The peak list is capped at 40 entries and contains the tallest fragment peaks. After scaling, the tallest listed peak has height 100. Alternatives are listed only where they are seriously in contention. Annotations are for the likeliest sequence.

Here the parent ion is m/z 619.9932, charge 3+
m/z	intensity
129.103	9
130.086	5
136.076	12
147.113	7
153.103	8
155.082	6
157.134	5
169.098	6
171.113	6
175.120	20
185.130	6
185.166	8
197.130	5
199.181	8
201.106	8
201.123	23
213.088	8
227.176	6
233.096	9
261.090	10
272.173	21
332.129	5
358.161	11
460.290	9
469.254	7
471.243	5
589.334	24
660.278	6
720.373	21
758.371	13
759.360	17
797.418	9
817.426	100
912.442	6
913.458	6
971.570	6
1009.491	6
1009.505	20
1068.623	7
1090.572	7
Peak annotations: 175.120 -> y1 | 460.290 -> y4 | 589.334 -> y5 | 720.373 -> y6 | 817.426 -> y7 | 227.176 -> b2 | 471.243 -> b4 | 199.181 -> a2 | 358.161 -> internal-LDE
Plausible peptides: {"ILDELTEAGVPMELATR": "90%"}
Molecular formula: C80H136N20O28S; Calculated mass: 1856.9554 Da; Matched intensity: 42%; Bond coverage: 7 of 16; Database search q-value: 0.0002; From protein: NAD-specific glutamate dehydrogenase (gdhB2, A0ABY3Z564); Position in protein: 1502-1518; Protein's organism: Streptomyces rimosus; Precursor neutral mass: 1856.958 Da; Stretches of unproven order: D3-E4, L5-V10, L14-T16

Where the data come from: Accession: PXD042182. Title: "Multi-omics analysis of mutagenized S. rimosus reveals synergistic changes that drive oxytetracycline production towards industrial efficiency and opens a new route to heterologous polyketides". Material from Streptomyces rimosus subsp. rimosus was analysed. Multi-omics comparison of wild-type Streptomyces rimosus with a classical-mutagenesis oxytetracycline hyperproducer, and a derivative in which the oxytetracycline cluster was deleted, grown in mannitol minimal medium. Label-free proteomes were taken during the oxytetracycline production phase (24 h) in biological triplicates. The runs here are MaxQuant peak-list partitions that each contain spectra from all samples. Proteolysis: trypsin. The spectra were recorded on Q Exactive HF. These are deconvoluted peaks, so an ion of higher charge, the precursor included, can appear at its 1+ m/z.